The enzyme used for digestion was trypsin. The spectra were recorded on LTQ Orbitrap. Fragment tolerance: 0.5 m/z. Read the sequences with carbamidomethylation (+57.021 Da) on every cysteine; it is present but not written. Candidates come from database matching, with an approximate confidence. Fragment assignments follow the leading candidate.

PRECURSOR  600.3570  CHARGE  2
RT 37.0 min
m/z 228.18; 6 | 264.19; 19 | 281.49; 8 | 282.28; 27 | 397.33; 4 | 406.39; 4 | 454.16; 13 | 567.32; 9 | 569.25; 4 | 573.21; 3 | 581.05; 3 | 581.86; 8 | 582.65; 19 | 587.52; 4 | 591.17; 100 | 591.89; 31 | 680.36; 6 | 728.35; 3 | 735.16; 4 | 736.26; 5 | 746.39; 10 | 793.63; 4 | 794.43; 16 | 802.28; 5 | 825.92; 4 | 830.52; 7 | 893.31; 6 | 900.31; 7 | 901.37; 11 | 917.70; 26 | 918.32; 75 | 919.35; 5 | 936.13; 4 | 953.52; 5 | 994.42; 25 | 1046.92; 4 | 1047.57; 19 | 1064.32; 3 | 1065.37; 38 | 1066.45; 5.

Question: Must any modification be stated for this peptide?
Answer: Yes (a heavy SILAC label on K1 and a heavy SILAC label on K11).

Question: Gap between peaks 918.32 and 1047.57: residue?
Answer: The step is 129.25; glutamate (E) has residue mass 129.04 and matches it.

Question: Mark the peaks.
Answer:
282.28  y2 +EK[Label:13C(6)]
397.33  y3 +D
454.16  y4 +G
567.32  y5 +L
680.36  y6 +L
794.43  y7 +N
893.31  y8 +V
994.42  y9 +T
1065.37  y10 +A
406.39  b4
746.39  b7 +NLL
918.32  b9 +GD
1047.57  b10 +E
264.19  y2-H2O
728.35  b7-H2O
901.37  b9-NH3
591.17  p-H2O++
919.35  b9 isotope
1066.45  y10 isotope

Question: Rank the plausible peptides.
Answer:
1) K[Label:13C(6)]ATVNLLGDEK[Label:13C(6)], probability 0.99

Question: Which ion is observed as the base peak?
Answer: That's p-H2O++ at m/z 591.17, in other words the whole peptide after loss of water.

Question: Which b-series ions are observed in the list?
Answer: b4, b7, b9 and b10.